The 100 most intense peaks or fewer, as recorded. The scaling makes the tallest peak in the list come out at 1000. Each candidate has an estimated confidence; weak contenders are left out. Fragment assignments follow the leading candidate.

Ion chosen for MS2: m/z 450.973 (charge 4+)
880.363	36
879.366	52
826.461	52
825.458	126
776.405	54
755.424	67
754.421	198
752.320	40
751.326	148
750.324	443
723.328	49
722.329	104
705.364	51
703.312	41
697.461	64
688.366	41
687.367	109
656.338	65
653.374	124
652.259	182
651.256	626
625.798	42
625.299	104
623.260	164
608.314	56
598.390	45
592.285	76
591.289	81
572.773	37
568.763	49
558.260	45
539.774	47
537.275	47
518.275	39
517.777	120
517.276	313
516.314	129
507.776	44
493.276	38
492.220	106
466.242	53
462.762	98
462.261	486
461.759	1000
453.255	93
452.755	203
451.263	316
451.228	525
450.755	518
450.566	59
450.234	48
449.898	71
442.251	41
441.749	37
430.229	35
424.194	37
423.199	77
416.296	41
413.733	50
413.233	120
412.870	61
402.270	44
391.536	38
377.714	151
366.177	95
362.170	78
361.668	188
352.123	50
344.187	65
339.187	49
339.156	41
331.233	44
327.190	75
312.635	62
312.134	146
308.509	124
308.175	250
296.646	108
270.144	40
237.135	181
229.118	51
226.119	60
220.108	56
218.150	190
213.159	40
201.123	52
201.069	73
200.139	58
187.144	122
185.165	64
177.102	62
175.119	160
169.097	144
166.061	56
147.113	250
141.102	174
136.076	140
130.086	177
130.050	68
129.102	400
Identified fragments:
y1+ +K: 147.11
y2+ +A: 218.15
y3+ +L: 331.23
y4+ +A: 402.27
y5+ +N: 516.31
y6+ +H: 653.37
y6++: 327.19
y7+ +T: 754.42
y7++: 377.71
y8+ +A: 825.46
y8++: 413.23
y9++ +P: 461.76
y9+++: 308.18
b2+ +VH: 237.14
b3+ +E: 366.18
b4+ +G: 423.20
b5+ +C[Nethylmaleimide]: 651.26
b6+ +V: 750.32
b7+ +E: 879.37
y1-H2O+: 129.10
y1-NH3+: 130.09
y2-H2O+: 200.14
y2-NH3+: 201.12
y9-H2O++: 452.76
y10-H2O++: 517.28
a5+: 623.26
a6+: 722.33
internal PA-CO: 141.10
internal PA: 169.10
internal VE: 229.12
internal PAT: 270.14
internal ATHN: 424.19
internal PATHNA: 592.29
y9+++ 13C: 308.51
y8++ 13C: 413.73
y9-H2O++ 13C: 453.26
y9++ 13C: 462.26
y9++ 13C2: 462.76
y10-H2O++ 13C: 517.78
y10-H2O++ 13C2: 518.28
b5+ 13C: 652.26
a6+ 13C: 723.33
b6+ 13C: 751.33
y7+ 13C: 755.42
y8+ 13C: 826.46
b7+ 13C: 880.36
Best match: VHEGC[Nethylmaleimide]VEPATHNALAK
Certainty: 99%
Competing matches: nothing close
Modifications: N-ethylmaleimide on C5 | Theoretical neutral mass: 1799.8625 Da | Share of listed intensity explained: 62% | Backbone bonds with an ion: 14 of 15 | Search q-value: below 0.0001 | Precursor neutral mass: 1799.863 Da | Stretches of unproven order: V1-H2

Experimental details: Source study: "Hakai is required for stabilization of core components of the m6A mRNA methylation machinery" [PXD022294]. The sample comes from Drosophila melanogaster. Proteolytic enzyme: trypsin. Note that the data were acquired on Q Exactive Plus with HCD fragmentation.